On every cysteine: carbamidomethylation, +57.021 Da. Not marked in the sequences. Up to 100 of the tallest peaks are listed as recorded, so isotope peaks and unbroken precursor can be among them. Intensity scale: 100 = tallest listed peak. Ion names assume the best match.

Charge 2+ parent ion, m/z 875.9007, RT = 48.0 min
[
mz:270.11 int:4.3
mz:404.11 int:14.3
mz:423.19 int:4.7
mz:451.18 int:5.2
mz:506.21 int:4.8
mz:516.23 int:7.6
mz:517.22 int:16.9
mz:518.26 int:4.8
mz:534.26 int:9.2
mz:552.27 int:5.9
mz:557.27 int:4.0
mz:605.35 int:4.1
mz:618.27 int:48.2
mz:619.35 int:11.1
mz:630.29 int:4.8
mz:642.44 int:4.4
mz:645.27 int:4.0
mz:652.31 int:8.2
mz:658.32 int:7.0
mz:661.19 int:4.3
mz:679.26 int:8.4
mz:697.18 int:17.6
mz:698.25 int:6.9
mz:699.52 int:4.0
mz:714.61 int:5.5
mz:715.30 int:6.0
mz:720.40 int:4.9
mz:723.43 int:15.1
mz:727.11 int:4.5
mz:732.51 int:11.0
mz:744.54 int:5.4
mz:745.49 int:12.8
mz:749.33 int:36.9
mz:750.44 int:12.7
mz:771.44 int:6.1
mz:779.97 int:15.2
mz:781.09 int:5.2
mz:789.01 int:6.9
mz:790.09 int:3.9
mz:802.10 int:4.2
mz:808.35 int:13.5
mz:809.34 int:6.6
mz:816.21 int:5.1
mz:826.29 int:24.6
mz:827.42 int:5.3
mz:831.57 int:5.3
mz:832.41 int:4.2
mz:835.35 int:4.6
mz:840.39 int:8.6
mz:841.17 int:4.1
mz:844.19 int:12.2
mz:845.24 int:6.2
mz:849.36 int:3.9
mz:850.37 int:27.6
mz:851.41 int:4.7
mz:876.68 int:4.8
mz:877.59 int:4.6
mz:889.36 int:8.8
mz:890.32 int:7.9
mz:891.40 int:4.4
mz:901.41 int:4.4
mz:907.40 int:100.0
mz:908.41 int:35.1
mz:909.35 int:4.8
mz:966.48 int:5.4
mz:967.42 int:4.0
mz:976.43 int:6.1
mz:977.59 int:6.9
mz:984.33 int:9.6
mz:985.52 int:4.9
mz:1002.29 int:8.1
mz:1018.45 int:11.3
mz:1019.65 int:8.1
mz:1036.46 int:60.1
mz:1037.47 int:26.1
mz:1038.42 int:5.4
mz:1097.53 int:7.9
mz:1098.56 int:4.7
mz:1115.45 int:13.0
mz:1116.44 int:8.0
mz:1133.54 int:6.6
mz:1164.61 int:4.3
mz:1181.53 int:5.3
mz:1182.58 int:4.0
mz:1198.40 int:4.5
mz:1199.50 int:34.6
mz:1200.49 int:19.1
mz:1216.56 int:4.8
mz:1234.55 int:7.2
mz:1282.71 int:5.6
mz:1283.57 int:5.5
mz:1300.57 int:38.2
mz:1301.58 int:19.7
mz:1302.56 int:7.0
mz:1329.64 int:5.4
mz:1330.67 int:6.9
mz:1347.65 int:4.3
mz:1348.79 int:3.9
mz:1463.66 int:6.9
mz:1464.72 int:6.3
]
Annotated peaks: b3-H2O at 270.11; y3 at 404.11; a4 at 423.19; b4 at 451.18; y4 at 517.22; y4 isotope at 518.26; b5-H2O at 534.26; b5 at 552.27; y5 at 618.27; y5 isotope at 619.35; b6-H2O at 697.18; b6-H2O isotope at 698.25; b6 at 715.30; y12-H2O++ at 723.43; y12++ at 732.51; y6 at 749.33; y6 isotope at 750.44; y13-H2O++ at 779.97; b7-H2O at 826.29; b7-H2O isotope at 827.42; b7 at 844.19; b7 isotope at 845.24; y7 at 850.37; y7 isotope at 851.41; y8-H2O at 889.36; b8 at 901.41; y8 at 907.40; y8 isotope at 908.41; b9-H2O at 984.33; b9-H2O isotope at 985.52; b9 at 1002.29; y9-H2O at 1018.45; y9 at 1036.46; y9 isotope at 1037.47; b10-H2O at 1115.45; b10-H2O isotope at 1116.44; b10 at 1133.54; y10-H2O at 1181.53; y10-H2O isotope at 1182.58; y10 at 1199.50; y10 isotope at 1200.49; b11-H2O at 1216.56; b11 at 1234.55; y11 at 1300.57; y11 isotope at 1301.58; b12-H2O at 1329.64; b12 at 1347.65; b12 isotope at 1348.79; y12 at 1463.66; y12 isotope at 1464.72
Best hit: SSLYTYEGTMTLNDR [99%]
PTMs: none
Chemical formula: C74H115N19O28S
Calculated monoisotopic mass: 1749.7880 Da
Error: -0.6 ppm
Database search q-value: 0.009
Taxon: Saccharomyces cerevisiae
Neutral mass: 1749.787 Da

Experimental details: Organism of origin: Saccharomyces cerevisiae. The study examines which proteins bind the ISTTK motif in the N-terminal tail of the yeast flippase Drs2. GFP pull-downs after in vivo DSSO crosslinking compare the interactome of Drs2-GFP with that of the drs2-5A-GFP mutant (ISTTK replaced by AAAAA). Sample details: material: cells; treatment: DSSO crosslinking 2.5 mM; extract: GFP-Trap pull-down. Protease for the digest: trypsin. Measured on LTQ Orbitrap Velos (CID). MS2 resolution: low (0.5 m/z tolerance).